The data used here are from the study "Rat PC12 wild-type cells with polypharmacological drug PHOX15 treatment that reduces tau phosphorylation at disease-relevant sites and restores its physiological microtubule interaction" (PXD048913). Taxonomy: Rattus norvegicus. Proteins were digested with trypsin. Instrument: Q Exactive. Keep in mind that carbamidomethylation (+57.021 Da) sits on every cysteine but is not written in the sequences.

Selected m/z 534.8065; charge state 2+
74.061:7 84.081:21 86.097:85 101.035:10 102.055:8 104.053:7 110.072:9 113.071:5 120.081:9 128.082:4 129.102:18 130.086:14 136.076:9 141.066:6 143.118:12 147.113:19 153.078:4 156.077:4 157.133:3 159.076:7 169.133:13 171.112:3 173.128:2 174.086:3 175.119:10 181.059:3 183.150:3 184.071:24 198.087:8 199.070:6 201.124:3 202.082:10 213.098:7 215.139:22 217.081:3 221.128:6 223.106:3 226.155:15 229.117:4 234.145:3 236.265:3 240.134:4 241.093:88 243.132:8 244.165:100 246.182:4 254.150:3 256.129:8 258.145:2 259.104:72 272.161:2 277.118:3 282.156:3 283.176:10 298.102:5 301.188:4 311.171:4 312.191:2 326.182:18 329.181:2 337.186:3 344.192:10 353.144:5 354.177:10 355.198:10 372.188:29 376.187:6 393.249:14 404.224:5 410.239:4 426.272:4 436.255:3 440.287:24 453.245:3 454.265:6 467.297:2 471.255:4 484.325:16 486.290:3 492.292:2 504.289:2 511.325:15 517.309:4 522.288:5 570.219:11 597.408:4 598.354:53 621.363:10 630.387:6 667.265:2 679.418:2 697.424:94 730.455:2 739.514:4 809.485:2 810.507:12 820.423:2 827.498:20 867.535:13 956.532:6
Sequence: [+43.0058]-GTGIVSAPVPK
Probability: 85%
Matched intensity: 69%
Residues whose order the peaks leave open: P8-V9
Interpreted peaks:
immonium T	74.061
immonium K-17	84.081
immonium L/I	86.097
b(1)	101.035
y(1)-18	129.102
y(1)-17	130.086
int TG-18	141.066
int GI-28	143.118
y(1)	147.113
int TG	159.076
int GI	171.112
a(2)	174.086
b(2)-18	184.071
b(2)	202.082
y(2)-18	226.155
int VSA-18	240.134
b(3)-18	241.093
y(2)	244.165
int TGI-18	254.150
int SAP	256.129
int VSA	258.145
b(3)	259.104
int TGI	272.161
a(4)	344.192
b(4)-18	354.177
int VSAP	355.198
b(4)	372.188
y(4)	440.287
b(5)-18	453.245
b(5)	471.255
y(5)	511.325
y(6)	598.354
y(7)-18	679.418
y(7)	697.424
y(8)	810.507
y(9)	867.535